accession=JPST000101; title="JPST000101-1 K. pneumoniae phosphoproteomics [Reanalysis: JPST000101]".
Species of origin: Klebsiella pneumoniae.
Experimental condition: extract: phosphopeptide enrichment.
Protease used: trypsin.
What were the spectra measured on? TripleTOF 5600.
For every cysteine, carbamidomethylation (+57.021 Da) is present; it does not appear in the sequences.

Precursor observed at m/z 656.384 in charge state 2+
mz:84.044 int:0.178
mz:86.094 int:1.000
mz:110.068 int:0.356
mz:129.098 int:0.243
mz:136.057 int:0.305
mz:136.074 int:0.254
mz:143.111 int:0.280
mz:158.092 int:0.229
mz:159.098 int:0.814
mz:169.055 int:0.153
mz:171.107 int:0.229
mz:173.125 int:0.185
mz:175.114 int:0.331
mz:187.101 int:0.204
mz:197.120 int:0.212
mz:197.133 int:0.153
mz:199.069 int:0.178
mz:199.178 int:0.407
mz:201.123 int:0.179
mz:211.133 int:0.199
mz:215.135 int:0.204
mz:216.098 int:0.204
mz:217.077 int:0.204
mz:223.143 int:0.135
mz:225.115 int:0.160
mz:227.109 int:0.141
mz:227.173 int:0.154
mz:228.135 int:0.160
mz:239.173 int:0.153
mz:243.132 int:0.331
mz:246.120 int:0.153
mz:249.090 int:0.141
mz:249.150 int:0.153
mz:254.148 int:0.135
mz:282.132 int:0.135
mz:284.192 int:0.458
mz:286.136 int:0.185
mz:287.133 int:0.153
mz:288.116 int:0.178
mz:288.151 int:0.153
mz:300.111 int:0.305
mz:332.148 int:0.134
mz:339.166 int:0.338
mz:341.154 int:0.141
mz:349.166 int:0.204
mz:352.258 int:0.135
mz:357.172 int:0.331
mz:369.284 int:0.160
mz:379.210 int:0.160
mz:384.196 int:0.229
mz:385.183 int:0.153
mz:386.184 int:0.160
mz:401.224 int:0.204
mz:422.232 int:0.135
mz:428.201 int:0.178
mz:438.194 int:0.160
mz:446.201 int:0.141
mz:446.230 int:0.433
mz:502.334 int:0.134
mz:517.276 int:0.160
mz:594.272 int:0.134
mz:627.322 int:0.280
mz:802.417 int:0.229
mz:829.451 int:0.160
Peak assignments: 349.166 is y3 +SDK, 446.230 is y4 +P, 284.192 is b3 +GIL, 332.148 is y3-NH3, 86.094 is L/I immonium
Proposed sequence: GILILGLDAPSDK
Confidence in the match: highly likely
PTMs: none | Share of listed intensity explained: 15% | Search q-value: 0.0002